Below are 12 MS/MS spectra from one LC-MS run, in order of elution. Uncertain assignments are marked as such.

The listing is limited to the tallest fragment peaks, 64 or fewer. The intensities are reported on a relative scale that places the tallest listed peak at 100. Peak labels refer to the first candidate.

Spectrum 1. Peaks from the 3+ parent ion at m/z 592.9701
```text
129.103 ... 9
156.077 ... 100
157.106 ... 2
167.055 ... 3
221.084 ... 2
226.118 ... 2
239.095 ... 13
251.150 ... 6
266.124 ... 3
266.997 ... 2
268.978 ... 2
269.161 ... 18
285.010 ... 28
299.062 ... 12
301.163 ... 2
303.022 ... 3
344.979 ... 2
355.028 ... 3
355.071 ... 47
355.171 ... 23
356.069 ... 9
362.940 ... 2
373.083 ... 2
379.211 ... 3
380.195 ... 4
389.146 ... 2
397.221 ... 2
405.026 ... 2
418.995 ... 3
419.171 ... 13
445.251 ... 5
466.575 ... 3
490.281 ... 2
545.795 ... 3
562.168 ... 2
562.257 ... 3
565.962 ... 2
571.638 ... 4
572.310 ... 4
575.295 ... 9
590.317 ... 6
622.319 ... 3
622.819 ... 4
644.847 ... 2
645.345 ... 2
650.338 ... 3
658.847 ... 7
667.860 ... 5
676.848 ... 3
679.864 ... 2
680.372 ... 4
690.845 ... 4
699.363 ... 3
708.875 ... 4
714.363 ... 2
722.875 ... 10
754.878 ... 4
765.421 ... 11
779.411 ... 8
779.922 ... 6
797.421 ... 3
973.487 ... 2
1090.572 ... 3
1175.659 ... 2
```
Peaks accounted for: 156.077 -> y1; 251.150 -> y2-H2O; 269.161 -> y2; 355.171 -> b3-CH4SO; 379.211 -> y3-H2O; 380.195 -> y3-NH3; 397.221 -> y3; 419.171 -> b3; 571.638 -> precursor-CH4SO+++; 622.319 -> b11++; 622.819 -> b11++ M+1; 679.864 -> y12++; 690.845 -> b12++; 754.878 -> b13++; 973.487 -> y9
Best hit: RM(+15.99)DKRTPGVGEHQLH - highly likely, 90%
Mods: oxidation on M2 | Bonds covered: 6 of 14 | Neutral mass: 1775.888 Da | Peptide ends: one end was not made by the enzyme

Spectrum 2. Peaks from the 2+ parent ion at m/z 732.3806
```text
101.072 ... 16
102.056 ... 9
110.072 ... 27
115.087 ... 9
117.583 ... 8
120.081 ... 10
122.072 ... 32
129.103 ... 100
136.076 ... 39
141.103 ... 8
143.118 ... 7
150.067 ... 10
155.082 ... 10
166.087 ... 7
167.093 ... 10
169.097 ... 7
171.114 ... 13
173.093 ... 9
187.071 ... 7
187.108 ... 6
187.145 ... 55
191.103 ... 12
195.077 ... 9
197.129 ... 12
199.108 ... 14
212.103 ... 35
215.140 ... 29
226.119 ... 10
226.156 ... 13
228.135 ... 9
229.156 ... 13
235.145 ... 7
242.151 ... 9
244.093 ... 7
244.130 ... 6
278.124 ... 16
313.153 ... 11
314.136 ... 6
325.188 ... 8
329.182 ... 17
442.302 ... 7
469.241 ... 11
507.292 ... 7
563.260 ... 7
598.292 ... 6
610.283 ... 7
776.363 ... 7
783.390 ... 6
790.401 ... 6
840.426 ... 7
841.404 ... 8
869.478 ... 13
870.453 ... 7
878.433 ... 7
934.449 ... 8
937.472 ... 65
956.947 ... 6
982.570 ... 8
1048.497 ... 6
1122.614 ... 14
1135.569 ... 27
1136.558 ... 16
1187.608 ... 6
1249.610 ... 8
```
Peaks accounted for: 102.056 -> immonium E; 187.145 -> a2; 197.129 -> b2-H2O; 212.103 -> internal PGG; 215.140 -> b2; 229.156 -> y2; 313.153 -> internal NPT; 325.188 -> internal INP; 329.182 -> b3; 469.241 -> y9++; 783.390 -> y7; 840.426 -> y8; 937.472 -> y9; 1135.569 -> y11; 1249.610 -> y12
Best hit: TINPTPGGPDREPL - highly likely, 90%
Mods: none | Bonds covered: 6 of 13 | Neutral mass: 1462.747 Da | Peptide ends: one end was not made by the enzyme

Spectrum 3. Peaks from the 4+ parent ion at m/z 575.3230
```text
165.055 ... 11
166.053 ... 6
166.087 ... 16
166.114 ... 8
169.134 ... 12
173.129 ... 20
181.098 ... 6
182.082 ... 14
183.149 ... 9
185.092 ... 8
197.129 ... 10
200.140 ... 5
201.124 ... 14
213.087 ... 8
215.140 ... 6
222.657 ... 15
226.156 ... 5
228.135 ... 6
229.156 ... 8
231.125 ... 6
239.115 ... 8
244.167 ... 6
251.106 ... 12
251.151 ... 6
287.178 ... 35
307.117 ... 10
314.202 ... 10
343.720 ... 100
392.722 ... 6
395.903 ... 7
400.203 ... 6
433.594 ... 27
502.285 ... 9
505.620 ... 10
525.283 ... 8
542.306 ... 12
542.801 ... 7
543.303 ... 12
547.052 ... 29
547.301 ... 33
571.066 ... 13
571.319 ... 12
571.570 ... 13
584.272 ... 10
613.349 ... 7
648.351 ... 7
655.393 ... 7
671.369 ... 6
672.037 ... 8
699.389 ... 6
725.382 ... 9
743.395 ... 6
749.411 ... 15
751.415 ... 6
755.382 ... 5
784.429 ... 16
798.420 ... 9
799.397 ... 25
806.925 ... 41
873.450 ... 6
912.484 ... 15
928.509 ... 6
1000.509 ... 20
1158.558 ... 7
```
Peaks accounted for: 200.140 -> internal AK; 222.657 -> y3++; 287.178 -> y4++; 343.720 -> y5++; 392.722 -> b7++; 433.594 -> y11+++; 505.620 -> y13+++; 525.283 -> b5-NH3; 542.306 -> b5; 543.303 -> y19++++; 571.066 -> precursor-NH3++++; 571.319 -> precursor-NH3++++ M+1; 571.570 -> precursor-NH3++++ M+2; 648.351 -> y17+++; 655.393 -> b6; 749.411 -> b14++; 784.429 -> b7; 798.420 -> b15-NH3++; 806.925 -> b15++; 1000.509 -> b9
Best hit: KRAGELETDAARAKDLERRL - almost certain, 99%
Mods: none | Bonds covered: 10 of 19 | Neutral mass: 2297.263 Da | Peptide ends: one end was not made by the enzyme

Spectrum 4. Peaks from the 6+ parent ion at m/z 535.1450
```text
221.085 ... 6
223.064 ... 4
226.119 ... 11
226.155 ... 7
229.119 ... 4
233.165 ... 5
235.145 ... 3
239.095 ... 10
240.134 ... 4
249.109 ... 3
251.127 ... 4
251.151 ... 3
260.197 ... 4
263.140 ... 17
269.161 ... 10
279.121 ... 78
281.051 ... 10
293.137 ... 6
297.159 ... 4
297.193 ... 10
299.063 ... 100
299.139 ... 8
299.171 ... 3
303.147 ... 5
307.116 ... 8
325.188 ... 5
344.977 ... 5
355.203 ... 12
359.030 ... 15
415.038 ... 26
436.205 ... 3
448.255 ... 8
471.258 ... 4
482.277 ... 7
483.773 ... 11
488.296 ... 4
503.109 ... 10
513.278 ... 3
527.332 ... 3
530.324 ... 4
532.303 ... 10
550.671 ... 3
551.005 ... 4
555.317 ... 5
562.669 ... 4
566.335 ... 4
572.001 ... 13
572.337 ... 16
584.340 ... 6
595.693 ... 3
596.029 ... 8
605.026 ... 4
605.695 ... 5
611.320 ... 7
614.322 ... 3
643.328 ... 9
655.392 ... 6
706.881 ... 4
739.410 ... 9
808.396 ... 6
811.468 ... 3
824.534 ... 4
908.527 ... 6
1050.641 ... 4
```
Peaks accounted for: 251.151 -> y2-H2O; 269.161 -> y2; 297.159 -> y6-H2O++; 299.171 -> y9+++; 355.203 -> y11+++; 448.255 -> y9++; 482.277 -> y5; 483.773 -> y10++; 532.303 -> y11++; 611.320 -> y6; 739.410 -> y7
Best hit: EISM(+15.99)SKPIRVKVPIHVVGGVPAGVKEGGVLH - about even, 60%
Neutral mass: 3204.826 Da

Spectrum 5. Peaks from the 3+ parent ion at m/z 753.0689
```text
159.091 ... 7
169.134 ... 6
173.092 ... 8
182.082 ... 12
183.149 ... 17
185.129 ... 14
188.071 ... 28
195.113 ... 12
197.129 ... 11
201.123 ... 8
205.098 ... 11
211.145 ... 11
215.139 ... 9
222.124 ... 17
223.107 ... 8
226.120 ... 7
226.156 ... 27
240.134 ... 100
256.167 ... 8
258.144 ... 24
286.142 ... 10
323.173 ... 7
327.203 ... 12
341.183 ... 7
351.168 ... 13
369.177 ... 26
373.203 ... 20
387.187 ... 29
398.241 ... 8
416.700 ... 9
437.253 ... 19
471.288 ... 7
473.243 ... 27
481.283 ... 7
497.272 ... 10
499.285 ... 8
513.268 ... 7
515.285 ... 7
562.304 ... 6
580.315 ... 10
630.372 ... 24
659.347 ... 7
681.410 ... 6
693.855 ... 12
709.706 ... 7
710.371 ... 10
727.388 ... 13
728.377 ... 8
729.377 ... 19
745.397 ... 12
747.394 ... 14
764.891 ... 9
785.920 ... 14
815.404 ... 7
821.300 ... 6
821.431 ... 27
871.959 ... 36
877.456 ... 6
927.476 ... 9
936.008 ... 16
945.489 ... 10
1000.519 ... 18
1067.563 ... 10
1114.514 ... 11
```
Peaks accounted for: 173.092 -> internal TA; 185.129 -> internal AI; 240.134 -> b2-H2O; 256.167 -> internal AIA; 258.144 -> b2; 327.203 -> internal AIAA; 369.177 -> b3-H2O; 373.203 -> y6++; 387.187 -> b3; 473.243 -> y8++; 497.272 -> b4-H2O; 515.285 -> b4; 630.372 -> y5; 693.855 -> y13++; 727.388 -> y6-H2O; 728.377 -> y6-NH3; 729.377 -> y14++; 745.397 -> y6; 747.394 -> precursor-NH3+++; 785.920 -> y15++; 821.431 -> y16++; 871.959 -> y17++; 927.476 -> y8-H2O; 936.008 -> y18++; 945.489 -> y8; 1000.519 -> y19++; 1114.514 -> y10-NH3
Best hit: EKEKTAIAAALADAEN(+0.98)RARDL - almost certain, 98%
Mods: deamidation on N16 | Bonds covered: 10 of 20 | Neutral mass: 2256.185 Da

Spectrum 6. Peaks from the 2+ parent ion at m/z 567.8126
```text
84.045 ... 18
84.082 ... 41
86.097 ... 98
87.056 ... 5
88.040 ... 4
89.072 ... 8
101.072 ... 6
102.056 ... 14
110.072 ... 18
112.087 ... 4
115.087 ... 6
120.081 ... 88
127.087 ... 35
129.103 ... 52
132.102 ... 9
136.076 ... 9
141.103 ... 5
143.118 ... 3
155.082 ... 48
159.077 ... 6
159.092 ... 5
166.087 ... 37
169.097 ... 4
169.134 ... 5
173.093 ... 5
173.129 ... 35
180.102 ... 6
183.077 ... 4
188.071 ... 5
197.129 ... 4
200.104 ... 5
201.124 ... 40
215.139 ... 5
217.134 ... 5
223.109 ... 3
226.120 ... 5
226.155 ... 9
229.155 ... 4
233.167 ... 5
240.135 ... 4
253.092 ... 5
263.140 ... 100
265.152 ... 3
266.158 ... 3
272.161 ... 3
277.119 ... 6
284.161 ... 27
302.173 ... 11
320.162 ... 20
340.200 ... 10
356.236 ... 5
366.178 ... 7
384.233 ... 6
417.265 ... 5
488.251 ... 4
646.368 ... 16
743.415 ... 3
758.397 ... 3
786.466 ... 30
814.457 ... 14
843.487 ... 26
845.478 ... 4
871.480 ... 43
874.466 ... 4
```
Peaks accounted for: 86.097 -> immonium L/I; 112.087 -> immonium R-NH3; 120.081 -> immonium F; 127.087 -> internal GP-CO; 141.103 -> internal PA-CO; 155.082 -> internal GP; 166.087 -> y1; 169.097 -> internal PA; 173.093 -> internal TA; 226.120 -> internal AGP; 233.167 -> a2; 263.140 -> y2; 320.162 -> y3; 417.265 -> b3; 488.251 -> y5; 646.368 -> b6; 743.415 -> b7; 786.466 -> a8; 814.457 -> b8; 843.487 -> a9; 871.480 -> b9
Best hit: LFRTAGPAGPF with an M+1 precursor - almost certain, 99%
Mods: none | Bonds covered: 6 of 10 | Neutral mass: 1133.611 Da (M+1 peak)

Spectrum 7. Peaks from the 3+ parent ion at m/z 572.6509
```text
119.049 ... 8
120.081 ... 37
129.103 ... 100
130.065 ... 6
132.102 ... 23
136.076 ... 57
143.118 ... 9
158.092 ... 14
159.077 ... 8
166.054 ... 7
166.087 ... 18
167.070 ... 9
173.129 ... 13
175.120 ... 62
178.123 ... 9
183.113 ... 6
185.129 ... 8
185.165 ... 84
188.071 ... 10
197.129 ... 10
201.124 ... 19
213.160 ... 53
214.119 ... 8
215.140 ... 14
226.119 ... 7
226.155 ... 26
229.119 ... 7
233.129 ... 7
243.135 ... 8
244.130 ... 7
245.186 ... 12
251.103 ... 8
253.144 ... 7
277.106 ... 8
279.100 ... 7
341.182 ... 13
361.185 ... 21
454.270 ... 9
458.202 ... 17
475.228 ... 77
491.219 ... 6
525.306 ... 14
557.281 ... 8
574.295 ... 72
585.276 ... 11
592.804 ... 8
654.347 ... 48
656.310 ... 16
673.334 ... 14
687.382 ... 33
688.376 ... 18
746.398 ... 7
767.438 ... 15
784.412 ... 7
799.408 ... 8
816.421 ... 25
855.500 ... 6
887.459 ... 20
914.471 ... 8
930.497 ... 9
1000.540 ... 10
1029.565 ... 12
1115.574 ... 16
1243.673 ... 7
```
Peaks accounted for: 136.076 -> immonium Y; 158.092 -> y1-NH3; 175.120 -> y1; 185.129 -> internal LA; 185.165 -> a2; 201.124 -> internal DL-CO; 213.160 -> b2; 214.119 -> internal VN; 215.140 -> internal EI-CO; 226.155 -> internal PK; 229.119 -> internal DL; 243.135 -> internal EI; 244.130 -> internal KD; 341.182 -> internal PKD; 361.185 -> y3; 454.270 -> internal PKDL; 458.202 -> y4-NH3; 475.228 -> y4; 525.306 -> internal PKDLA; 574.295 -> y5; 654.347 -> internal PKDLAE; 687.382 -> y6; 816.421 -> y7; 887.459 -> y8; 1000.540 -> y9; 1029.565 -> b9; 1115.574 -> y10; 1243.673 -> y11
Best hit: VLYPKDLAEIVNADR - almost certain, 99%
Mods: none | Bonds covered: 11 of 14 | Neutral mass: 1714.931 Da | Peptide ends: one end was not made by the enzyme

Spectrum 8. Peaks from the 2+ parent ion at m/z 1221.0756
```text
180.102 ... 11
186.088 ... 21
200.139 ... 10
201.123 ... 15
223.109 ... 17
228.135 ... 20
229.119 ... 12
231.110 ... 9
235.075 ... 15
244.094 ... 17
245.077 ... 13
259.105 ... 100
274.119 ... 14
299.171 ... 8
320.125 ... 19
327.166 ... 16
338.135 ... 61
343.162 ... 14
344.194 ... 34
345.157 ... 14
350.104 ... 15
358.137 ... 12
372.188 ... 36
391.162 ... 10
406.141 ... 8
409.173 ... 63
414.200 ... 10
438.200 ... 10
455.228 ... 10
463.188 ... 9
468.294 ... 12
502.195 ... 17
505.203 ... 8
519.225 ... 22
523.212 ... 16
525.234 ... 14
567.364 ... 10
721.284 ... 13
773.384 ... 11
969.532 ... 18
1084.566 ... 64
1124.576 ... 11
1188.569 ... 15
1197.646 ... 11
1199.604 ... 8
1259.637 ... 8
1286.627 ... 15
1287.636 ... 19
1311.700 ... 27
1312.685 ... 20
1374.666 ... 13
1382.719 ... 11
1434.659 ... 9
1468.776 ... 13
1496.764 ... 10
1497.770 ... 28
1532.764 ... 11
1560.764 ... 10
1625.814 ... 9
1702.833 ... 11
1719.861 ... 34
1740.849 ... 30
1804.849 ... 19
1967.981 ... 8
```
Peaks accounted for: 186.088 -> internal NA; 200.139 -> internal NI-CO; 201.123 -> internal VE-CO; 223.109 -> y2; 228.135 -> internal NI; 229.119 -> internal VE; 231.110 -> a3; 235.075 -> internal M(+15.99)S; 244.094 -> internal AN(+0.98)G; 245.077 -> internal ED; 259.105 -> b3; 299.171 -> internal LNA; 320.125 -> y3-H2O; 338.135 -> y3; 343.162 -> internal DLN; 344.194 -> a4; 350.104 -> internal M(+15.99)SD; 358.137 -> internal NAN(+0.98)G; 372.188 -> b4; 391.162 -> y4-H2O; 409.173 -> y4; 414.200 -> internal DLNA; 455.228 -> b5-CH4SO; 463.188 -> internal IM(+15.99)SD; 468.294 -> internal PTLR; 502.195 -> b5-NH3; 519.225 -> b5; 523.212 -> y5; 567.364 -> internal PTLRV; 721.284 -> b7; 1124.576 -> b11-CH4SO; 1188.569 -> b11; 1259.637 -> a12; 1287.636 -> b12; 1374.666 -> b13; 1496.764 -> b15-CH4SO; 1497.770 -> b15-CH4SO M+1; 1560.764 -> b15; 1625.814 -> b16-CH4SO; 1702.833 -> y16-NH3; 1719.861 -> y16; 1740.849 -> b17-CH4SO; 1804.849 -> b17; 1967.981 -> b19-CH4SO
Best hit: SGNIM(+15.99)SDPTLRVSSVEDLNAN(+0.98)GF with an M+1 precursor - highly likely, 90%
Mods: oxidation on M5 and deamidation on N21 | Bonds covered: 13 of 22 | Neutral mass: 2440.137 Da (M+1 peak)

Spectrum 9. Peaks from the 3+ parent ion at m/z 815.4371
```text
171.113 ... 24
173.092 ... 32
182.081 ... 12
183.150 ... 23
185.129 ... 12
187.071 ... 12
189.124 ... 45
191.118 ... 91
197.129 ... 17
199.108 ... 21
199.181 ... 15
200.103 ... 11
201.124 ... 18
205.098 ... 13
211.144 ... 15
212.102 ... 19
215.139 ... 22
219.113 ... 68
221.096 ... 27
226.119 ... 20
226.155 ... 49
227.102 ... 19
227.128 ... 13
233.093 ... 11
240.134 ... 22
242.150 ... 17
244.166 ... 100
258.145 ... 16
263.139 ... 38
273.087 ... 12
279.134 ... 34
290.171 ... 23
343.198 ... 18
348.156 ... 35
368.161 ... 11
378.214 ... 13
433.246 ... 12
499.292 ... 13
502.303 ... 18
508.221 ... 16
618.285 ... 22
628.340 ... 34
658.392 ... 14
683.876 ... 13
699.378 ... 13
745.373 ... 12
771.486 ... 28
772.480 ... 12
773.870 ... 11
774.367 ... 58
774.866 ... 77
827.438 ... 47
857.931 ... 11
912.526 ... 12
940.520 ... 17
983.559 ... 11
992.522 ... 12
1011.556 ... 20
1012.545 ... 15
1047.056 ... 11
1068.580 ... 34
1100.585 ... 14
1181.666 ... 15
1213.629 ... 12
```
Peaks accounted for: 171.113 -> b2; 189.124 -> y2; 290.171 -> y3; 343.198 -> y4-H2O; 499.292 -> b9++; 658.392 -> b6; 771.486 -> b7; 992.522 -> b18++; 1068.580 -> b20-H2O++
Best hit: LGVPKYLPESELEKDEVGVATGL with an M+1 precursor - highly likely, 90%
Mods: none | Bonds covered: 7 of 22 | Neutral mass: 2443.289 Da (M+1 peak)
Probably mixed in: RAASLEAQLAGLQGISGEKETLAM (3+, m/z 815.43): 221.096 -> y2; 628.340 -> b6; 699.378 -> b7; 827.438 -> b8; 940.520 -> b9; 1011.556 -> b10; 1181.666 -> b12

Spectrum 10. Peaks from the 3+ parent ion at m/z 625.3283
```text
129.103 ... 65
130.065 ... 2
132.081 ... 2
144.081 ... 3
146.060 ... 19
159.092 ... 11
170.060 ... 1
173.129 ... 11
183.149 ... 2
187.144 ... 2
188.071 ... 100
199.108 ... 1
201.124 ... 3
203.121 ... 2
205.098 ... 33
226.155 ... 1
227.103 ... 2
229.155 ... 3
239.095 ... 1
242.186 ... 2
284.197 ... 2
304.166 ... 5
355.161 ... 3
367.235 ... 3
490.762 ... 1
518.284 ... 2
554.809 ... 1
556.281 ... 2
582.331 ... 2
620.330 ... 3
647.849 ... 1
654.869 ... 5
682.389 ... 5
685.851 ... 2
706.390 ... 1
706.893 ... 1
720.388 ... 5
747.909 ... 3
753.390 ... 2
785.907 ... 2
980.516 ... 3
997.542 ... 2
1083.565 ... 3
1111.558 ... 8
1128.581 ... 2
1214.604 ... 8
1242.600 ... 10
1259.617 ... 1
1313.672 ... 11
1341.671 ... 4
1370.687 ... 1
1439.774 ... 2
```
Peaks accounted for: 159.092 -> immonium W; 173.129 -> a2; 201.124 -> b2; 205.098 -> y1; 304.166 -> y2; 355.161 -> internal PEQ; 654.869 -> b12++; 720.388 -> b13++; 753.390 -> internal PEQIER; 785.907 -> b14++; 1439.774 -> b13
Best hit: SLKPEQIERLGGMMVW - highly likely, 90%
Mods: none | Bonds covered: 5 of 15 | Neutral mass: 1872.963 Da | Peptide ends: one end was not made by the enzyme

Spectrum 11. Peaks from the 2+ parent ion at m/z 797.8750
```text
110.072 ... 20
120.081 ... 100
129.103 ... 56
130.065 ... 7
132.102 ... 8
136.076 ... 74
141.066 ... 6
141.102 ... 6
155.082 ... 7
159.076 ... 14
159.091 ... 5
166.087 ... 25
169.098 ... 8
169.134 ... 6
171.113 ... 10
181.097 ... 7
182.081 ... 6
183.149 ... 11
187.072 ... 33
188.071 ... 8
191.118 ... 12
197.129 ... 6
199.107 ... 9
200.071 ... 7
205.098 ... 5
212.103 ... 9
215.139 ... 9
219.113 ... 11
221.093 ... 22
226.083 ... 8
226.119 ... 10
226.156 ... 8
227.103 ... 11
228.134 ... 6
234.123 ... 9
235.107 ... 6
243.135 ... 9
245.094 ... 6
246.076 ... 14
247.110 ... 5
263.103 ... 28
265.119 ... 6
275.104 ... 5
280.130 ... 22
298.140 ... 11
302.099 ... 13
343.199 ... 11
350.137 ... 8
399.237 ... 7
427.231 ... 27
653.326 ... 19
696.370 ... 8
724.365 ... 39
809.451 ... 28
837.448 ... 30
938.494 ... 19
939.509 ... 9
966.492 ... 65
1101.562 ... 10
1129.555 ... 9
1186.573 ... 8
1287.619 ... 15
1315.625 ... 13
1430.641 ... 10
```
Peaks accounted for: 120.081 -> immonium F; 136.076 -> immonium Y; 159.076 -> internal GE-CO; 166.087 -> y1; 187.072 -> internal GE; 199.107 -> internal EP-CO; 215.139 -> internal IE-CO; 221.093 -> internal YG; 227.103 -> internal EP; 243.135 -> internal IE; 263.103 -> y2-NH3; 280.130 -> y2; 298.140 -> internal PEA; 350.137 -> internal EYG; 399.237 -> a3; 427.231 -> b3; 653.326 -> b5; 696.370 -> a6; 724.365 -> b6; 809.451 -> a7; 837.448 -> b7; 938.494 -> a8; 966.492 -> b8; 1101.562 -> a9; 1129.555 -> b9; 1186.573 -> b10; 1287.619 -> a11; 1315.625 -> b11
Best hit: (+27.99)-RIEPEAIEYGENF - highly likely, 85%
Mods: formylation on the N-terminus | Bonds covered: 9 of 12 | Neutral mass: 1593.735 Da

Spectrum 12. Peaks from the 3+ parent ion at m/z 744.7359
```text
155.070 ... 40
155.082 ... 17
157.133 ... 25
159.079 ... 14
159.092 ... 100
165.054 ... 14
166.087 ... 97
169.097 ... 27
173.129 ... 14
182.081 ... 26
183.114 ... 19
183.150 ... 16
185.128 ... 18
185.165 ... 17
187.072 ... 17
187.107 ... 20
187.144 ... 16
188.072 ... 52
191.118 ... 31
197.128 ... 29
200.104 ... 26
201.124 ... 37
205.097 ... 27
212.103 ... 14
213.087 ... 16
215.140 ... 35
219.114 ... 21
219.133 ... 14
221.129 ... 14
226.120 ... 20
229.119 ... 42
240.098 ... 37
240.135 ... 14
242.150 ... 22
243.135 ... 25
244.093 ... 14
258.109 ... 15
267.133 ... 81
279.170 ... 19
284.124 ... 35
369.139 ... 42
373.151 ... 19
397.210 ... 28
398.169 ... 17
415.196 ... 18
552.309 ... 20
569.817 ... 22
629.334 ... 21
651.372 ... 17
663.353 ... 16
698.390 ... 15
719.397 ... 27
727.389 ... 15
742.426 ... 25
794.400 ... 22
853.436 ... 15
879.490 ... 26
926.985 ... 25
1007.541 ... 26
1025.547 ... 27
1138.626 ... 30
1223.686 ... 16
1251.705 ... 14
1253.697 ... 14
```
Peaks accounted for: 159.092 -> immonium W; 166.087 -> y1; 267.133 -> y2; 284.124 -> internal PAD; 373.151 -> internal GEW; 397.210 -> internal LPAD; 415.196 -> internal WLD; 569.817 -> b10++; 629.334 -> b5; 719.397 -> b13++; 742.426 -> b6; 794.400 -> y6; 1007.541 -> b9-H2O; 1025.547 -> b9; 1138.626 -> b10; 1251.705 -> b11
Best hit: SEQRKLPADLIGEWLDITF with an M+1 precursor - highly likely, 90%
Mods: none | Bonds covered: 8 of 18 | Neutral mass: 2231.186 Da (M+1 peak)

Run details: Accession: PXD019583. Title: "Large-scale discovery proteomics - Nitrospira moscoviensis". The sample derives from Nitrospira moscoviensis. Sample details: strain: M-1; genome: NZ_CP011801.1; material: cells; medium: NOB mineral salts medium with nitrite; setting: membrane bioreactor, steady state; extract: membrane protein fraction (DDM solubilised). Cleaved with chymotrypsin. Acquisition was done on Q Exactive.